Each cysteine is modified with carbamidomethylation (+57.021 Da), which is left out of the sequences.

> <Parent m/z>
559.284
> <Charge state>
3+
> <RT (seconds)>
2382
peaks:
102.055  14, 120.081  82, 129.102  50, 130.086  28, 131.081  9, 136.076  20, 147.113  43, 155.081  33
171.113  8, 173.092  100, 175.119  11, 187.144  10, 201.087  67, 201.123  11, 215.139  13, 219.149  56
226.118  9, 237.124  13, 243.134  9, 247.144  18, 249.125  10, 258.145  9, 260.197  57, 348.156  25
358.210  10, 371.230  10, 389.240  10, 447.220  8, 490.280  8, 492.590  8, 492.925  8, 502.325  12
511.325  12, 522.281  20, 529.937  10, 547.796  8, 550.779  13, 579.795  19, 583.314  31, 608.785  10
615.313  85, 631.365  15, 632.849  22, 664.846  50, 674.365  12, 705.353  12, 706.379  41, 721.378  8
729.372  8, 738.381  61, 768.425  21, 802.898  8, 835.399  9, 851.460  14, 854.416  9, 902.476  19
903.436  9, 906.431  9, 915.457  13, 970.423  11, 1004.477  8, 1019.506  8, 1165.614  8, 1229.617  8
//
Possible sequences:
- AEFVADKM(+15.99)HEIELK 99%
Modifications: oxidation on M8 | Calculated monoisotopic mass: 1674.8287 Da | Bond coverage: 13 of 13 | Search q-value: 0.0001 | Protein's organism: Pisum sativum | Order not shown by the fragments: none
Fragment assignments: 102.06 imm E, 120.08 imm F, 129.10 y1-H2O, 130.09 y1-NH3, 147.11 y1, 171.11 internal VA, 173.09 a2, 201.09 b2, 215.14 internal EI-CO, 219.15 internal FV-CO, 243.13 internal EI, 247.14 internal FV, 260.20 y2, 348.16 b3, 371.23 y3-H2O, 389.24 y3, 447.22 b4, 490.28 y8-CH4SO++, 492.59 y12+++, 492.93 y12+++ iso1, 502.33 y4, 522.28 y8++, 547.80 y9-CH4SO++, 579.80 y9++, 583.31 y10-CH4SO++, 615.31 y10++, 631.37 y5, 632.85 y11-CH4SO++, 664.85 y11++, 706.38 y12-CH4SO++, 729.37 y12-H2O++, 738.38 y12++, 768.43 y6, 802.90 y13++, 851.46 y7-CH4SO, 915.46 y7, 1165.61 y10-CH4SO, 1229.62 y10

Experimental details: The analysed material came from Lathyrus oleraceus. Sample details: material: chloroplast membrane fraction; extract: sucrose gradient membrane fraction, in-gel tryptic digest. Proteins were proteolysed with trypsin. For these measurements the instrument was Orbitrap Eclipse.